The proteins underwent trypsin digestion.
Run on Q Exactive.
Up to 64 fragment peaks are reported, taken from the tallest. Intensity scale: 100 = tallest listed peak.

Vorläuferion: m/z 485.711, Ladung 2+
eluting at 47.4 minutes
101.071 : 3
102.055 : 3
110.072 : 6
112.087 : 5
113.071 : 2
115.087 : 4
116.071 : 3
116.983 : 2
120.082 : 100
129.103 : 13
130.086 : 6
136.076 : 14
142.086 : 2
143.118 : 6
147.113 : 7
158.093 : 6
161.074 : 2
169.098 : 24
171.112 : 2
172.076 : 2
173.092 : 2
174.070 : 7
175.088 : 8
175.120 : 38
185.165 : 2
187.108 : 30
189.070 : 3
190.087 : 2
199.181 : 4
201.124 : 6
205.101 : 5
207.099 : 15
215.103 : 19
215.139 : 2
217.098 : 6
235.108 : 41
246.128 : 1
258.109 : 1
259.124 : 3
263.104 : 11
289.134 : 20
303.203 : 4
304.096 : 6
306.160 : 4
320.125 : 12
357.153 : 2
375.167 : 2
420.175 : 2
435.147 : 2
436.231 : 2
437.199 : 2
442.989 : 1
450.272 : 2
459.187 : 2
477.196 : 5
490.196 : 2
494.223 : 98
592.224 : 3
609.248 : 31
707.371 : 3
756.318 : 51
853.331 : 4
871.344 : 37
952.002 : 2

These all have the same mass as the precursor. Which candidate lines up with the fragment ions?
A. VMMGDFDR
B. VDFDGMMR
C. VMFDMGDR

B, i.e. VDFDGMMR. Matched fragment ions of the b and y series: 2 for A, 9 for B and 2 for C.

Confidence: 99%
Marked peaks: imm(F) (120.082), y4 (494.223), y6 (756.318), int(DF-CO) (235.108), y1 (175.120), y7 (871.344), y5 (609.248), a2 (187.108), y2-NH3 (289.134), b2 (215.103), int(FDG) (320.125), int(DF) (263.104), y1-NH3 (158.093), int(DGM) (304.096), imm(R-NH3) (112.087), b4 (477.196), y2 (306.160), y7-H2O (853.331), int(GM) (189.070), y5-NH3 (592.224), int(GM-CO) (161.074), y3-NH3 (420.175), y3 (437.199), b4-H2O (459.187)